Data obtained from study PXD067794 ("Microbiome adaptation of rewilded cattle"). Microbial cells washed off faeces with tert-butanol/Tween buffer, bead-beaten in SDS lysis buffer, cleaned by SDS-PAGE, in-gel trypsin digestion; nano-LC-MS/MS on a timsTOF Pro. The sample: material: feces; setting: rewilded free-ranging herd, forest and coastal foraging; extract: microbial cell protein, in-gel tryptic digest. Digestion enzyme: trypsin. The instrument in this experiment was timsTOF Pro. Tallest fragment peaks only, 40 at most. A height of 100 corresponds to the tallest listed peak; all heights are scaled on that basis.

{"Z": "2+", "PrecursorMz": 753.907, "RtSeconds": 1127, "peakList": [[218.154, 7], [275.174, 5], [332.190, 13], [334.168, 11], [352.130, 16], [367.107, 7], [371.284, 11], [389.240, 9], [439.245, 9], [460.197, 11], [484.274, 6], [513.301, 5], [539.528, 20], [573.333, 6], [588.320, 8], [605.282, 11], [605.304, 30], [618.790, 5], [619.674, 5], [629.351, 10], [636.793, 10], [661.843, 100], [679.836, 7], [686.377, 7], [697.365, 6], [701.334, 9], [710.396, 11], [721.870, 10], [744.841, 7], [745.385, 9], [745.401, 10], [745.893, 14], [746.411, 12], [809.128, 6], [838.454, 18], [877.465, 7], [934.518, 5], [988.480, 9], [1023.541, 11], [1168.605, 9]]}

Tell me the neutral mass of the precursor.
Neutral mass = 2 × (m/z − 1.00728) = 1505.799 Da.

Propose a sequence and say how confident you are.
LAIGEGQQHQLGGAK
Probability correct: 99%

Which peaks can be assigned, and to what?
y13^2 at 661.843, y12^2 at 605.304, y8 at 838.454, p-NH3^2 M+1 at 745.893, y4 at 332.190, y10 at 1023.541, y7 at 710.396, p-NH3^2 at 745.385, b11^2 at 588.320, y2 at 218.154, y14^2 at 697.365, y6 at 573.333, b5 at 484.274, y3 at 275.174